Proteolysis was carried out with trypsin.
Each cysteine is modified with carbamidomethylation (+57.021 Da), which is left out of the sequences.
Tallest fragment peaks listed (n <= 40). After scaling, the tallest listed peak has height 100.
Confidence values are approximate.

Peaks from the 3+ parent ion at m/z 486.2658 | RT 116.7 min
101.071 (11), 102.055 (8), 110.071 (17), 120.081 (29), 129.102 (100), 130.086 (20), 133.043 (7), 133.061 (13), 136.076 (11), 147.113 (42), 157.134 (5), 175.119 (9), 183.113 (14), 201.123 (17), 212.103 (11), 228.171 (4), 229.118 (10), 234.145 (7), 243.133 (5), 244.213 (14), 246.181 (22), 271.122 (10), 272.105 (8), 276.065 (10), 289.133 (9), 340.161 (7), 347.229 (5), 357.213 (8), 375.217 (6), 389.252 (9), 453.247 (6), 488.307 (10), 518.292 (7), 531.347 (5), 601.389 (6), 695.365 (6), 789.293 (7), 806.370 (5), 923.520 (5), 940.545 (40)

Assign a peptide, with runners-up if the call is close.
LDCKPNQLLEVK
Reliability: firm

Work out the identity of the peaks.
147.113	y1
246.181	y2
488.307	y4
601.389	y5
940.545	y8
229.118	b2
129.102	y1-H2O
130.086	y1-NH3
228.171	y2-H2O
357.213	y3-H2O
923.520	y8-NH3
201.123	a2
340.161	int. PNQ
453.247	int. PNQL
101.071	immonium Q
102.055	immonium E
133.043	immonium C(cam)